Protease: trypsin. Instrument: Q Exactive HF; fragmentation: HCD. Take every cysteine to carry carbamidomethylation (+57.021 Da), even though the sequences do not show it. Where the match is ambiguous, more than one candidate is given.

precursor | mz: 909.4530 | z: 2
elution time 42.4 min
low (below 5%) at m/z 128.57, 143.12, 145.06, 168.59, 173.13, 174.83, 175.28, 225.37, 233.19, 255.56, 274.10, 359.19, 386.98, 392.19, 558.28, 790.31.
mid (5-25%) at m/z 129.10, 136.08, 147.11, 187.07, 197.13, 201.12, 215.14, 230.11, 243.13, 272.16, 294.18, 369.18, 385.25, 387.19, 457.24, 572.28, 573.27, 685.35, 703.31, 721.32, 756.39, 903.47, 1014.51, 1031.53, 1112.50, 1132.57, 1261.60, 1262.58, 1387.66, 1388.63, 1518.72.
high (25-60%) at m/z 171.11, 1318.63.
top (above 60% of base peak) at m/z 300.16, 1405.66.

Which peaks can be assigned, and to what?
129.10: y_1-18; 136.08: imm(Y); 143.12: a_2; 145.06: int. SG; 147.11: y_1; 171.11: b_2; 173.13: int. IS-28; 187.07: int. GE; 201.12: int. IS; 215.14: int. EI-28; 230.11: int. TQ; 243.13: int. EI; 272.16: a_3; 274.10: int. SGE; 294.18: y_2; 300.16: b_3; 387.19: int. GEIS; 457.24: y_3; 558.28: y_9-17(2+); 572.28: y_4; 685.35: y_5; 756.39: y_6; 903.47: y_7; 1014.51: y_8-17; 1031.53: y_8; 1132.57: y_9; 1261.60: y_10; 1318.63: y_11; 1387.66: y_12-18; 1388.63: y_12-17; 1405.66: y_12; 1518.72: y_13

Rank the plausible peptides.
* LGEISGETQFALDYFK | almost certain, 99%

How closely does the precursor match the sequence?
Theoretical m/z 909.4514; mass error +1.7 ppm.

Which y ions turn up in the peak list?
y1, y2, y3, y4, y5, y6, y7, y8, y9, y10, y11, y12 and y13.

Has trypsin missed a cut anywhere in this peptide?
Zero missed sites.

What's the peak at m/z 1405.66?
The peak at m/z 1405.66 comes from y_12, that is, the last 12 residues (SGETQFALDYFK), charge 1+.